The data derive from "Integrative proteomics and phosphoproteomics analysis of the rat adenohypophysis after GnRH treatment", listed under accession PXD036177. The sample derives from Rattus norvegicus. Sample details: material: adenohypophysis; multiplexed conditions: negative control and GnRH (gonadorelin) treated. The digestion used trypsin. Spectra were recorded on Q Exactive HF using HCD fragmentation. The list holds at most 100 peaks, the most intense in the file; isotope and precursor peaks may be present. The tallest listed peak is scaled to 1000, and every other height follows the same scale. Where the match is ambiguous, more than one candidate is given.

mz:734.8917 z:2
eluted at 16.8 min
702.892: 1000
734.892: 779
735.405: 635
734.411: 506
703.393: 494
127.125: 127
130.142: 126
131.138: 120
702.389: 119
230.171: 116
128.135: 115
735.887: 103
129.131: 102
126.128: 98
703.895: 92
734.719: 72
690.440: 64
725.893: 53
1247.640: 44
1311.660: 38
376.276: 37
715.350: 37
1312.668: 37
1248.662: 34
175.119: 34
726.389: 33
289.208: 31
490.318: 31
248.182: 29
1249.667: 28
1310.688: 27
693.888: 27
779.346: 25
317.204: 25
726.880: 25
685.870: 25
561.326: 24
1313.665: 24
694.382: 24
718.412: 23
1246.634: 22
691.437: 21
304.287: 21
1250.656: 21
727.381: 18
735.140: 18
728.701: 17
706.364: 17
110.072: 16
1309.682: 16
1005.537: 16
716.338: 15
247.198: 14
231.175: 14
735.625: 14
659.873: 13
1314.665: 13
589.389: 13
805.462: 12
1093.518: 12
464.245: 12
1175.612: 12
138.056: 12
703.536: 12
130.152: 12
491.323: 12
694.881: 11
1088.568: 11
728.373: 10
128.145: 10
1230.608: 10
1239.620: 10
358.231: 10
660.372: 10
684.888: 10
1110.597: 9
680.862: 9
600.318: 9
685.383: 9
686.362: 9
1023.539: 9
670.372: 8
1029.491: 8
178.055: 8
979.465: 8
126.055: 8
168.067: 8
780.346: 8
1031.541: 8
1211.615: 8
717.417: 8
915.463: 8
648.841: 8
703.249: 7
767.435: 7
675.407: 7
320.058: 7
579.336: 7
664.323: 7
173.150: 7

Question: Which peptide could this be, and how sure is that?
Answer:
  [+229.1629]-SM[+15.9949]AEDTVNK[+229.1629] (prob. 99%)

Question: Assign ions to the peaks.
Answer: 376.28 y(1), 490.32 y(2), 589.39 y(3), 690.44 y(4), 805.46 y(5), 1005.54 y(7), 317.20 b(1), 464.25 b(2), 664.32 b(4), 779.35 b(5), 979.47 b(7), 1093.52 b(8), 600.32 b(4)-CH4SO, 715.35 b(5)-CH4SO, 915.46 b(7)-CH4SO, 289.21 a(1), 702.89 p-CH4SO++, 725.89 p-H2O++, 734.89 p++, 230.17 tag ion, 126.13 reporter, 127.13 reporter, 128.14 reporter, 129.13 reporter, 130.14 reporter, 131.14 reporter, 231.18 tag ion M+1, 491.32 y(2) M+1, 691.44 y(4) M+1, 703.39 p-CH4SO++ M+1, 703.90 p-CH4SO++ M+2, 726.39 p-H2O++ M+1, 780.35 b(5) M+1

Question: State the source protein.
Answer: Glycerol-3-phosphate dehydrogenase, mitochondrial (Gpd2, P35571), residues 442 to 450.